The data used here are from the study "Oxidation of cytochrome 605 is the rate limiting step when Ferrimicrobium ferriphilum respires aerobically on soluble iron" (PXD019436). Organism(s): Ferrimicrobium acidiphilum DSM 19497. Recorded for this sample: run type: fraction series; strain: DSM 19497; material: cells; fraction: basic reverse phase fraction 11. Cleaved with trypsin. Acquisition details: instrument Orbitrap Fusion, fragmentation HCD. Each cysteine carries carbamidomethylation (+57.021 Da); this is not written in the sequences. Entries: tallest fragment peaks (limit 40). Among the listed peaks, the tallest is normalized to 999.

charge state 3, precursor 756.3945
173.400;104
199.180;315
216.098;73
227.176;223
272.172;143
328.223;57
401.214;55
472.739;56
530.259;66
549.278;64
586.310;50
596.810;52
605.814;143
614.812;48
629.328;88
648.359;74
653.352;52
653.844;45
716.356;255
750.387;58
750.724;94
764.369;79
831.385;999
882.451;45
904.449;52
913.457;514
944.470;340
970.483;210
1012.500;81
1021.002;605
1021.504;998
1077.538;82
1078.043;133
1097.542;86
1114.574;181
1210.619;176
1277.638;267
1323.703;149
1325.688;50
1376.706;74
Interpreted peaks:
272.172: y2
401.214: y3
530.259: y4
629.328: y5
716.356: y6
831.385: y7
944.470: y8
472.739: y8^2
1114.574: y10
1277.638: y11
1376.706: y12
913.457: y16^2
970.483: y17^2
1021.002: y18^2
1077.538: y19^2
227.176: b2
328.223: b3
1210.619: b11
605.814: b11^2
1323.703: b12
1097.542: y10-17
549.278: y10-17^2
904.449: y16-18^2
596.810: b11-18^2
653.352: b12-18^2
653.844: b12-17^2
199.180: a2
750.387: parent-18^3
750.724: parent-17^3
216.098: int TN
1021.504: y18^2 M+1
1078.043: y19^2 M+1
Peptide: ILTNPSQHVYGLIN(deam)SVQ(deam)EPR
P(correct): 99%
Calculated mass: 2266.1594 Da | Mass error: +1.0 ppm | Backbone bonds with an ion: 15 of 19 | Protein: Multiple sugar-binding protein (msmE, A0A0D8FU92) | Protein's organism: Ferrimicrobium acidiphilum | Observed mass: 2266.162 Da | Stretches of unproven order: P5-H8, P19-R20